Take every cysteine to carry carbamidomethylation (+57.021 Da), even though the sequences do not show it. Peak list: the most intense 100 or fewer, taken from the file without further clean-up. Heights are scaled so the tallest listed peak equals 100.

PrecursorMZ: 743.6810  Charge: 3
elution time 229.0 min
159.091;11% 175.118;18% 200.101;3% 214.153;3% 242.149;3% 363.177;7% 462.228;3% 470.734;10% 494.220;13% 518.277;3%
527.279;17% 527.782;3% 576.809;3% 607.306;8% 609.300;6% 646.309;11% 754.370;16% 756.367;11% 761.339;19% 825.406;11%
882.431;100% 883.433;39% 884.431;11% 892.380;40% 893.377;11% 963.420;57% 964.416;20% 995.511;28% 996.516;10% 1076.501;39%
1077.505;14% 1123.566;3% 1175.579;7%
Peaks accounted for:
175.118	y1 +R
363.177	y3 +GM
494.220	y4 +M
607.306	y5 +L
754.370	y6 +F
825.406	y7 +A
882.431	y8 +G
995.511	y9 +I
1123.566	y10 +Q
242.149	b2 +QI
214.153	a2
200.101	int. AQ
996.516	y9 iso1
Match: QIMTGQCSEAQIGAFLMGMR (99%)
Modified residues: only the fixed ones
Monoisotopic mass: 2228.0210 Da
Backbone bonds with an ion: 10 of 19
Measured neutral mass: 2228.021 Da
Stretches of unproven order: Q1-I2, M3-A10, G18-M19
Further peaks fit a co-eluting peptide: QGKNPTWAGLVLAMDELNDR (3+, m/z 743.38): y5 646.309, y6 761.339, b8 883.433, y7 892.380, y8 963.420, y9 1076.501

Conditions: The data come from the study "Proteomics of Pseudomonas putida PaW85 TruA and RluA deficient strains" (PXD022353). The sample under study is from Pseudomonas putida KT2440. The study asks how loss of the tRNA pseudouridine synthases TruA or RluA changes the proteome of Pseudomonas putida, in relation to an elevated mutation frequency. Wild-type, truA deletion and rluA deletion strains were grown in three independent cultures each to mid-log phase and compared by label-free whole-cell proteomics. Sample details: strain: PaW85 (KT2440 isogenic); material: whole cells; genotype: wild type; medium: M9 glucose + casamino acids; time: mid-log phase. Protease used: trypsin. The experiment used LTQ Orbitrap XL as its mass spectrometer.